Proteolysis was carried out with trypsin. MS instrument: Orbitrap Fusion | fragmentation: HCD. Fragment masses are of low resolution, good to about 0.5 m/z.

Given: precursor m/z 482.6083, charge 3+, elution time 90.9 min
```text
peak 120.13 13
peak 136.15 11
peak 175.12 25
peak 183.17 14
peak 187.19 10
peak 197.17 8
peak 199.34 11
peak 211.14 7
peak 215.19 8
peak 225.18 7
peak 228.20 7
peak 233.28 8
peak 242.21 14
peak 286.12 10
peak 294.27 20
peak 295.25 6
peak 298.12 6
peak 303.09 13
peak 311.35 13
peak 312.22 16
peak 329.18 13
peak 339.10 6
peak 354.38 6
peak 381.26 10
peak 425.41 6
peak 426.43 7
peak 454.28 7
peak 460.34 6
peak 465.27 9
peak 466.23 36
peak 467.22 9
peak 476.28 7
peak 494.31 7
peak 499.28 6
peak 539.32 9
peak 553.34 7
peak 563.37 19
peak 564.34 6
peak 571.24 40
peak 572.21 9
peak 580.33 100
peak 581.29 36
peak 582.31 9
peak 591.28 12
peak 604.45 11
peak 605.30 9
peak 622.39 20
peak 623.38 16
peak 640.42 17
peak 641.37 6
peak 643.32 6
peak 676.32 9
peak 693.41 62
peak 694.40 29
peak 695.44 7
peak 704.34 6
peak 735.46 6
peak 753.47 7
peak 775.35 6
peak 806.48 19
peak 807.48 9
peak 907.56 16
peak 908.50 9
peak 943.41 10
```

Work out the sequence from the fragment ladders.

For the precursor at m/z 482.6083 in charge state 3+, the neutral mass is 1444.803 Da.

y series from the C-terminal end, starting value H2O + H+ (19.018):
y1 175.12: +156.10 = R
y2 303.09: +127.97 = K/Q
y3 466.23: +163.14 = Y
y4 580.33: +114.10 = N
y5 693.41: +113.08 = L/I
y6 806.48: +113.07 = L/I
y7 907.56: +101.08 = T
MH+ exceeds the last y ion by 538.25, corresponding to a stretch that the mass alone does not identify

b ions read from the N-terminal end; the starting point is a proton (1.007):
b2 242.21: +241.20 = a gap that could be K/Q + L/I
b3 329.18: +86.97 = S
b5 539.32: +210.14 = a gap that could be L/I + P
b6 640.42: +101.10 = T
b7 753.47: +113.05 = L/I

From these steps alone: {241.20}S{210.14}TLLNY(K/Q)R. Any L could be I.

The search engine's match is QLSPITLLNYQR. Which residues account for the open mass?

241.20 = QL (calculated 241.143)
210.14 = PI (calculated 210.137)
Total: 1444.804 Da calculated, 1444.803 Da from the precursor.

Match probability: 0.99
Ions assigned: immonium Y (136.15), y1 (175.12), b2-17 (225.18), b2 (242.21), y2 (303.09), b3 (329.18), y7^2 (454.28), y3 (466.23), y3 iso1 (467.22), b5 (539.32), b10-18^2 or y4-17 (563.37), y4 (580.33), y4 iso1 (581.29), b6-18 (622.39), b6 (640.42), b6 iso1 (641.37), y5 (693.41), y5 iso1 (694.40), b7-18 (735.46), b7 (753.47), y6 (806.48), y6 iso1 (807.48), y7 (907.56), y7 iso1 (908.50)